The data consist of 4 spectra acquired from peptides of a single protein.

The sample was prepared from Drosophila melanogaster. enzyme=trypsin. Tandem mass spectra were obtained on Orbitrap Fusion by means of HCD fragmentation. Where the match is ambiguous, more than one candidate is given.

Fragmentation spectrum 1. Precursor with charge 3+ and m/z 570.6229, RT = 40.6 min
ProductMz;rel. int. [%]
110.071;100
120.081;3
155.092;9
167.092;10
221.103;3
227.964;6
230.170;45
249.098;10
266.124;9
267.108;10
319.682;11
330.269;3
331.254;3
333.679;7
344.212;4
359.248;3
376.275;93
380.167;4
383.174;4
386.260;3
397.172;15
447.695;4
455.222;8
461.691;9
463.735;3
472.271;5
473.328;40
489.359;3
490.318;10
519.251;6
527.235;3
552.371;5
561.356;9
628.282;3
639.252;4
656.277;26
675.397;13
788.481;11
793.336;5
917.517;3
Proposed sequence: HQNFEHELNANK[+229.1629]
Certainty: 0.99
Interpreted peaks:
y1	376.275
y2	490.318
y3	561.356
y4	675.397
y5	788.481
y6	917.517
b2	266.124
b3	380.167
b4	527.235
b5	656.277
b6	793.336
b6 2+	397.172
b7 2+	461.691
y1-NH3	359.248
b2-NH3	249.098
b5-NH3	639.252
a5	628.282
EH internal	267.108
immonium H	110.071
immonium F	120.081
intact tag	230.170

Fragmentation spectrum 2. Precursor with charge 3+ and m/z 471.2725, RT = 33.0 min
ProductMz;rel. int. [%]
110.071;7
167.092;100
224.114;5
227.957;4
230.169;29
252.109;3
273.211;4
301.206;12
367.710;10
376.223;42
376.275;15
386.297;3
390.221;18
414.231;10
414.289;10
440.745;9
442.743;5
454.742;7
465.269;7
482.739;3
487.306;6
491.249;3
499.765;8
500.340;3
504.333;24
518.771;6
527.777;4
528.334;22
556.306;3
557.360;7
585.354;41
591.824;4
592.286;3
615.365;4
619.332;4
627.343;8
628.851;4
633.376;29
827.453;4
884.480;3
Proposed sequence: [+229.1629]-AINGH[+57.0215]EQK[+229.1629]
Certainty: 0.90
Interpreted peaks:
y1	376.275
y2	504.333
y3	633.376
y4	827.453
y4 2+	414.231
y5	884.480
y5 2+	442.743
y6 2+	499.765
y7 2+	556.306
b1	301.206
b2	414.289
b3	528.334
b4	585.354
b5 2+	390.221
b6 2+	454.742
b7 2+	518.771
y2-NH3	487.306
y3-H2O	615.365
y6-NH3 2+	491.249
a1	273.211
a2	386.297
a3	500.340
a4	557.360
precursor-H2O 3+	465.269
GH[+57.0215]-CO internal	224.114
GH[+57.0215] internal	252.109
immonium H	110.071
intact tag	230.169

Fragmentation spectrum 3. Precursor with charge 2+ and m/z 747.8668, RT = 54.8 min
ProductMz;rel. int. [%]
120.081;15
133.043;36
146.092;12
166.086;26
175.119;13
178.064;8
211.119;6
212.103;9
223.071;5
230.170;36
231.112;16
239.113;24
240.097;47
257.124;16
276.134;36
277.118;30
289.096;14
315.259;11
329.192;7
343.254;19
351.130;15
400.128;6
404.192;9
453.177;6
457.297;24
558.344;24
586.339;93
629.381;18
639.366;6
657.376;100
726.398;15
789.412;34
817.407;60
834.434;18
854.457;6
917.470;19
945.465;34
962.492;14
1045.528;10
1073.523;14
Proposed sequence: [+229.1629]-LNEAC[+57.0215]QQQQF
Certainty: 0.99
Interpreted peaks:
y1	166.086
b1	343.254
b2	457.297
b3	586.339
b4	657.376
b5	817.407
b6	945.465
b7	1073.523
y2-H2O	276.134
y2-NH3	277.118
y3-H2O	404.192
b4-H2O	639.366
a1	315.259
a3	558.344
a4	629.381
a5	789.412
a6	917.470
a7	1045.528
QQ internal	257.124
C[+57.0215]Q internal	289.096
immonium F	120.081
immonium C(cam)	133.043
intact tag	230.170

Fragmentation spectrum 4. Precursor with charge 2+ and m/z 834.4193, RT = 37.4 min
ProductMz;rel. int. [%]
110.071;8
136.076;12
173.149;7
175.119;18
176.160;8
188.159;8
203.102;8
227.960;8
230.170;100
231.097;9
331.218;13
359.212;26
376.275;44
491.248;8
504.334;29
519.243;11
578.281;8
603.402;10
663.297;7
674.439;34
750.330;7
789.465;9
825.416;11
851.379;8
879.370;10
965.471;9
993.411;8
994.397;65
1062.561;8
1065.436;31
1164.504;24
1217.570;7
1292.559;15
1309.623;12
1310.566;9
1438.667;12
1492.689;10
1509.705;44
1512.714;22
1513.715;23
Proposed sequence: [+229.1629]-Q[+0.9840]C[+57.0215]SGSEDAVQK[+229.1629]
Certainty: 0.99
Interpreted peaks:
y1	376.275
y2	504.334
y3	603.402
y4	674.439
y5	789.465
y8	1062.561
y10	1309.623
b1	359.212
b2	519.243
b4	663.297
b5	750.330
b6	879.370
b7	994.397
b8	1065.436
b9	1164.504
b10	1292.559
a1	331.218
a2	491.248
a3	578.281
a6	851.379
precursor-H2O 2+	825.416
intact tag	230.170

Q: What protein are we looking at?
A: Spectrin alpha chain (alpha-Spec, P13395).